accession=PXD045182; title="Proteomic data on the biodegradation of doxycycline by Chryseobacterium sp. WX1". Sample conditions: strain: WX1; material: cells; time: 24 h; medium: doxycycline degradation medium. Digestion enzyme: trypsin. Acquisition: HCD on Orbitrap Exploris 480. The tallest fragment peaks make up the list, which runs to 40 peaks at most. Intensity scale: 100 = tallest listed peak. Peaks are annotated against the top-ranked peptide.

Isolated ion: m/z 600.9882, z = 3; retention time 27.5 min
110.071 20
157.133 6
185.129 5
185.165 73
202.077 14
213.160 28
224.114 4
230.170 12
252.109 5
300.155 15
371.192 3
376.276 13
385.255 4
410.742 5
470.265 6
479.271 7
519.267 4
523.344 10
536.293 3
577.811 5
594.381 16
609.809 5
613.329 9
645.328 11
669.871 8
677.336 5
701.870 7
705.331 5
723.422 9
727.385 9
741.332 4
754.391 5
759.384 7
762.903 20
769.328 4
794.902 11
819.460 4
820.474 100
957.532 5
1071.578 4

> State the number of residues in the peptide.
14 residues.

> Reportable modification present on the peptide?
Yes, the peptide carries oxidation on M7 and a TMT 6/10/11-plex tag on K14.

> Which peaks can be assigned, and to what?
- y1 +K(+229.16), 376.276
- y2 +F, 523.344
- y3 +A, 594.381
- y4 +E, 723.422
- y5 +P, 820.474
- y5++, 410.742
- y6 +H, 957.532
- y6++, 479.271
- y7 +N, 1071.578
- y7++, 536.293
- y8++ +M(+15.99), 609.809
- y9++ +A, 645.328
- y10++ +L, 701.870
- y11++ +D, 759.384
- y12++ +A, 794.902
- b2 +VL, 213.160
- y6-H2O++, 470.265
- y8-CH4SO++, 577.811
- y9-CH4SO++, 613.329
- y10-CH4SO++, 669.871
- y11-CH4SO++, 727.385
- y12-CH4SO++, 762.903
- a2, 185.165
- int. LA-CO, 157.133
- int. LA, 185.129
- int. NH-CO, 224.114
- int. NH, 252.109
- int. LAD, 300.155
- int. ADLA, 371.192
- immonium H, 110.071
- cleaved tag, 230.170

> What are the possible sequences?
VLADLAM(+15.99)NHPEAFK(+229.16) (confidence 99%)

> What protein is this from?
Large ribosomal subunit protein bL20 (rplT, A0A1Z3W0L1, Chryseobacterium indologenes), residues 94 to 107 (other genes whose proteins hold it: 1).

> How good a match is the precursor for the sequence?
We calculate m/z 600.9887, so the error is -0.8 ppm.

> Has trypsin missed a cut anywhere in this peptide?
No missed cleavages.

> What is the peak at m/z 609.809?
m/z 609.809 is due to y8++, that is, the last 8 residues (MNHPEAFK), charge 2+.